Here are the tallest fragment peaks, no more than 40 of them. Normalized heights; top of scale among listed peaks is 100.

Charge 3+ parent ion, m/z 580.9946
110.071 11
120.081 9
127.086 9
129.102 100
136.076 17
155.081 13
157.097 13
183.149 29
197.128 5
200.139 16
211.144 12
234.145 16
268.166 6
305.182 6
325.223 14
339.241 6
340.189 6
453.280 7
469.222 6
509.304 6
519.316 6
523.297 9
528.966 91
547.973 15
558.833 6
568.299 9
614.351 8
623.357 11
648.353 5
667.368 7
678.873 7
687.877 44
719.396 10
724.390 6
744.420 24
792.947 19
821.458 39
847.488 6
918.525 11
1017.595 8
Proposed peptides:
#1 VGPIEEVVAKAETLAKS (secure)
PTMs: none; Monoisotopic mass: 1739.9669 Da; Bond coverage: 14 of 16; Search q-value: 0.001; Species: Diaphorina citri; Precursor neutral mass: 1739.962 Da
Ion assignments:
129.102: a2
528.966: y15 3+
687.877: y13 2+
821.458: y16 2+
183.149: internal-PI-CO
744.420: y14 2+
792.947: y15 2+
234.145: y2
200.139: internal-AK
547.973: y16 3+
157.097: b2
155.081: internal-GP
211.144: internal-PI
623.357: y12 2+
918.525: y9
719.396: y7
568.299: internal-PIEEV
127.086: internal-GP-CO
614.351: y12-H2O 2+
1017.595: y10
678.873: y13-H2O 2+
667.368: internal-PIEEVV
558.833: y11 2+
305.182: y3
519.316: y5
509.304: y10 2+
847.488: y8
340.189: internal-PIE
724.390: b7
268.166: internal-GPI
648.353: y6

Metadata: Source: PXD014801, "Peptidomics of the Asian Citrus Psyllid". Species of origin: Diaphorina citri. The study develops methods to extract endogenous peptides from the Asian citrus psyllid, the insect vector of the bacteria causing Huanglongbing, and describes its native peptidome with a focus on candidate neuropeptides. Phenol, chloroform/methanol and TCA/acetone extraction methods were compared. Data were acquired on peptides that had not been treated with a protease. Source instrument: Orbitrap Fusion Lumos.